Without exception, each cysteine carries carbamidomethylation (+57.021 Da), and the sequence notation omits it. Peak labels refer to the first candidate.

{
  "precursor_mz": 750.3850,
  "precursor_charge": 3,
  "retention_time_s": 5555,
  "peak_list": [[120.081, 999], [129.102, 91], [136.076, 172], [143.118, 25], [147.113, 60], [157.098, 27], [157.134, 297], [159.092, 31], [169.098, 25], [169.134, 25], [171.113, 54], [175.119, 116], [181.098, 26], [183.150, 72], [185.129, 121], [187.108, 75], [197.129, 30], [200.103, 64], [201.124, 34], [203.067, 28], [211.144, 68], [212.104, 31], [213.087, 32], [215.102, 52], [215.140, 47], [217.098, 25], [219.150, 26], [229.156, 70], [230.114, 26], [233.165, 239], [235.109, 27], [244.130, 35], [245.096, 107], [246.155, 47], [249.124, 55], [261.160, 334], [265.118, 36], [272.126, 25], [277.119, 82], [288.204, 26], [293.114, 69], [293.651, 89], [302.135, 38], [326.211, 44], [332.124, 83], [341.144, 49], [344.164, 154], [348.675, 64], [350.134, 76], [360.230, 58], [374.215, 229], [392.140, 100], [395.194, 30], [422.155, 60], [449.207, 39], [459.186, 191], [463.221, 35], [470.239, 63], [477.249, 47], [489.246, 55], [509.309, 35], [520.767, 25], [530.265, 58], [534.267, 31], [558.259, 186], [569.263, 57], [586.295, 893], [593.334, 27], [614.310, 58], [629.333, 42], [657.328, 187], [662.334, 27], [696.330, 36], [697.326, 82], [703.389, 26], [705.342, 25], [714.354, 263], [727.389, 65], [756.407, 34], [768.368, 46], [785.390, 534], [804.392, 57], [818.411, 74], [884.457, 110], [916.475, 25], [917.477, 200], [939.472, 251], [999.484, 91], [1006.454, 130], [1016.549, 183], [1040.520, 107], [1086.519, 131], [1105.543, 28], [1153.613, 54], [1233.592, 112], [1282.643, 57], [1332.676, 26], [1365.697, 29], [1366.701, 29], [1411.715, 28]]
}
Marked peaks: 175.119 y1, 246.155 y2, 374.215 y3, 489.246 y4, 586.295 y5, 293.651 y5 2+, 714.354 y6, 785.390 y7, 884.457 y8, 999.484 y9, 1086.519 y10, 1233.592 y11, 261.160 b2, 360.230 b3, 703.389 b6, 818.411 b7, 917.477 b8, 1016.549 b9, 569.263 y5-NH3, 697.326 y6-NH3, 348.675 y6-H2O 2+, 768.368 y7-NH3, 233.165 a2, 143.118 internal VA-CO, 169.134 internal VP-CO, 171.113 internal VA, 187.108 internal VD-CO, 197.129 internal VP, 200.103 internal AQ, 203.067 internal SD, 213.087 internal PD, 215.102 internal VD, 217.098 internal FS-H2O, 235.109 internal FS, 245.096 internal PM(ox), 302.135 internal SDV, 332.124 internal FSD-H2O, 341.144 internal QPD, 344.164 internal VPM(ox), 350.134 internal FSD, 558.259 internal PM(ox)VDV, 657.328 internal PM(ox)VDVV, 120.081 imm F
Plausible peptides:
- FLVPM(ox)VDVVFSDVAQPDQAR (very strong)
Monoisotopic mass: 2248.1198 Da | Error: +5.9 ppm | Matched intensity: 65% | Bond coverage: 16 of 19 | Measured neutral mass: 2248.133 Da | Order not shown by the fragments: F1-L2, P4-V6

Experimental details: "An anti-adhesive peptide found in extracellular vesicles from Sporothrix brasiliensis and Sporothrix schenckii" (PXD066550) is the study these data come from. The sample originates from Sporothrix sp. The digesting enzyme was trypsin. Acquisition: HCD on Orbitrap Exploris 480.